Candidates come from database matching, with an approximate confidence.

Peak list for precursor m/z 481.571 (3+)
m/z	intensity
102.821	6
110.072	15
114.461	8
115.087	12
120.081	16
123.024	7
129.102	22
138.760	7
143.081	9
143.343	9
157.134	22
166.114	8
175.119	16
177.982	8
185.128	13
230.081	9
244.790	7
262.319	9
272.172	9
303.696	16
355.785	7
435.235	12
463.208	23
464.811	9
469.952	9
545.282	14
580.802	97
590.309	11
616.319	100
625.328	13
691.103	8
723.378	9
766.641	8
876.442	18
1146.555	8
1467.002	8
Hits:
- LAAGRPFNT[+79.9663]YPR, 99%
PTMs: phosphorylation on T9; Calculated monoisotopic mass: 1441.6867 Da; Intensity explained: 58%; Backbone bonds with an ion: 4 of 11; From protein: Serine/threonine-protein kinase PAK 4 (PAK4, O96013); Species: Homo sapiens; Residues the ladder does not order: L1-A2, A3-T9
Ions assigned: 616.319 y(11)-H3PO4^2+ | 580.802 y(10)-H3PO4^2+ | 157.134 a(2) | 876.442 y(7)-H3PO4 | 175.119 y(1) | 120.081 imm F | 545.282 y(9)-H3PO4^2+ | 185.128 b(2) | 115.087 int AA-CO | 435.235 y(3) | 272.172 y(2) | 143.081 int AA

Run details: The sample material stems from Homo sapiens. Acquired on Q Exactive HF.